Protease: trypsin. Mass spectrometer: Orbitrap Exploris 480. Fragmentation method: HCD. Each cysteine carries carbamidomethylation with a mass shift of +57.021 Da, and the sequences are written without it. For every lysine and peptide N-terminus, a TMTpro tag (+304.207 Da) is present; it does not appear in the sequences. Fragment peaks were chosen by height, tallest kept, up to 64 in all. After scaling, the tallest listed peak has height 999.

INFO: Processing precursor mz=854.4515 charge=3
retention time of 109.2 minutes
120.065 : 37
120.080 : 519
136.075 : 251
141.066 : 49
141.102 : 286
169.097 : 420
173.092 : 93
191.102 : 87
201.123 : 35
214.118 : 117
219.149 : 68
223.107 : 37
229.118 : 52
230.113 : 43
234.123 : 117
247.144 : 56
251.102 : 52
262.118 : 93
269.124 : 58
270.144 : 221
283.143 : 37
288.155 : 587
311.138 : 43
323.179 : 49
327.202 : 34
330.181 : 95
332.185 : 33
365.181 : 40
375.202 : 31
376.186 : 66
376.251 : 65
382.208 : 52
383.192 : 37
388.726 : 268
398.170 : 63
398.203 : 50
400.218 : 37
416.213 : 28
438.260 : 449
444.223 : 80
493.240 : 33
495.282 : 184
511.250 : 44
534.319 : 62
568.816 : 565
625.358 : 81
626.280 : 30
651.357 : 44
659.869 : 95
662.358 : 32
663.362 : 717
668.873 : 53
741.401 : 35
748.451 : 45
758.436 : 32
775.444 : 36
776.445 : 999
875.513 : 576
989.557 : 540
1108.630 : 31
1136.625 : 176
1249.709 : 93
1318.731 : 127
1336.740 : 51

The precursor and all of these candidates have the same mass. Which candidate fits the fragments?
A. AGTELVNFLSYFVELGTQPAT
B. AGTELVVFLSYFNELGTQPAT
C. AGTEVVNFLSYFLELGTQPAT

Candidate A: AGTELVNFLSYFVELGTQPAT. Matched b and y ions per candidate: 13 for A, 9 for B and 7 for C.

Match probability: 99%
Peak annotations:
m/z 120.07: y1
m/z 120.08: imm(F)
m/z 136.08: imm(Y)
m/z 141.10: internal PA-28
m/z 169.10: internal PA
m/z 173.09: y2-18
m/z 191.10: y2
m/z 201.12: internal LS
m/z 214.12: internal VN
m/z 219.15: internal FV-28
m/z 223.11: internal SY-28
m/z 229.12: internal VE
m/z 230.11: internal TQ
m/z 234.12: internal NF-28
m/z 247.14: internal FV
m/z 251.10: internal SY
m/z 262.12: internal NF
m/z 270.14: y3-18
m/z 283.14: internal YF-28
m/z 288.16: y3
m/z 311.14: internal YF
m/z 327.20: internal LVN
m/z 375.20: internal NFL
m/z 376.19: internal FVE
m/z 376.25: b1
m/z 398.17: internal SYF
m/z 398.20: y4-18
m/z 400.22: internal LGTQ
m/z 416.21: y4
m/z 511.25: internal FLSY
m/z 534.32: b3
m/z 663.36: b4
m/z 748.45: a5
m/z 758.44: b5-18
m/z 776.45: b5
m/z 875.51: b6
m/z 989.56: b7
m/z 1108.63: a8
m/z 1136.63: b8
m/z 1249.71: b9
m/z 1318.73: b10-18
m/z 1336.74: b10